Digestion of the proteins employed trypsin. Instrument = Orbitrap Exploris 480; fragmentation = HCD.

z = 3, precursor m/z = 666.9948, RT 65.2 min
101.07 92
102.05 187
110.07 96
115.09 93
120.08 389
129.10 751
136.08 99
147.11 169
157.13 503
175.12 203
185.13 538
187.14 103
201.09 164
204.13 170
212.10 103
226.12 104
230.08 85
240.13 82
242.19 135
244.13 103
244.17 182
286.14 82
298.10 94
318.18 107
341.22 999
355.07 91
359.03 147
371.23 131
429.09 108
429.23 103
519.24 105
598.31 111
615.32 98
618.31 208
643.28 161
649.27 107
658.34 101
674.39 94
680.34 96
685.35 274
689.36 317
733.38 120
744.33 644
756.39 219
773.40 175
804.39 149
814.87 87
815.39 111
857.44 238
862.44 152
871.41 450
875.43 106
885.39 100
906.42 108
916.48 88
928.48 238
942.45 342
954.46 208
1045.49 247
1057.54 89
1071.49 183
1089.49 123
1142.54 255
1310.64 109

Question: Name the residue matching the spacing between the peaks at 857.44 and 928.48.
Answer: Difference 71.04, in line with alanine (A) (residue mass 71.04).

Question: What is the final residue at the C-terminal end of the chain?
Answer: That is lysine (K).

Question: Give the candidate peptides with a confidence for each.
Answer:
1. LAFDKNPAAEADASDAAPPK - 0.99

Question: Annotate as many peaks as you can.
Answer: immonium E (102.05), immonium F (120.08), y1-H2O (129.10), y1 (147.11), a2 (157.13), b2 (185.13), internal AE (201.09), internal NP (212.10), internal PAA (240.13), internal DK (244.13), y2 (244.17), y3 (341.22), b8²⁺ (429.23), y6 (598.31), y7 (685.35), b6 (689.36), y8 (756.39), b8 (857.44), y9 (871.41), b9 (928.48), y10 (942.45), b10 (1057.54), y11 (1071.49), y12 (1142.54), y14 (1310.64)

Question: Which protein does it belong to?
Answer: Small-conductance mechanosensitive channel (RL1522, Q1MJ43, Rhizobium johnstonii), residues 259 to 278; it is shared, with other genes numbering 1.

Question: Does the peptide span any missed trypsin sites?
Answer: 1, after K5.

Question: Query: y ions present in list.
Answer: y1, y2, y3, y6, y7, y8, y9, y10, y11, y12 and y14.